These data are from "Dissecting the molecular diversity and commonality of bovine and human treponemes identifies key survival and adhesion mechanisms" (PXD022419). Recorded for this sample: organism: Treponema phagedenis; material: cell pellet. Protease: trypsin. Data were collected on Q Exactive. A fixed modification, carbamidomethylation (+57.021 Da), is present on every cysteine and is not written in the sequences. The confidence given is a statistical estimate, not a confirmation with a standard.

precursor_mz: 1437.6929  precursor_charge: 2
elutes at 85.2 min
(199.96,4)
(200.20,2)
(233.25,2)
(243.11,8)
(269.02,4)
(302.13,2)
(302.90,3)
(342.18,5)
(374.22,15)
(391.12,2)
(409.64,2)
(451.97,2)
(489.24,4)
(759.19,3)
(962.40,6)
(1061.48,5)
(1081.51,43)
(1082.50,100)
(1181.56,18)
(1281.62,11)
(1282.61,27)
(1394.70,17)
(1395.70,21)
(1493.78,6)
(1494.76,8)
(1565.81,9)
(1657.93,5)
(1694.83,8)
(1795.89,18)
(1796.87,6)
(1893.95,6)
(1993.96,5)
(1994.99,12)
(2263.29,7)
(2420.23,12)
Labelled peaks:
y3 +AQR: 374.22
y4 +D: 489.24
y9: 1082.50
y10 +V: 1181.56
y11 +T: 1282.61
y12 +I: 1395.70
y13 +V: 1494.76
y14 +A: 1565.81
y15 +E: 1694.83
y16 +T: 1795.89
b3 +TAE: 302.13
b9-H2O: 962.40
b10-H2O: 1061.48
Possible sequences: {"TAEDYLGETVTEAVITVPAYFN(+0.98)DAQR": 0.85}
Modifications: deamidation on N22; Molecular formula: C127H192N30O46; Theoretical neutral mass: 2873.3607 Da; Precursor mass error: +3.7 ppm; Share of listed intensity explained: 59%; Bond coverage: 11 of 25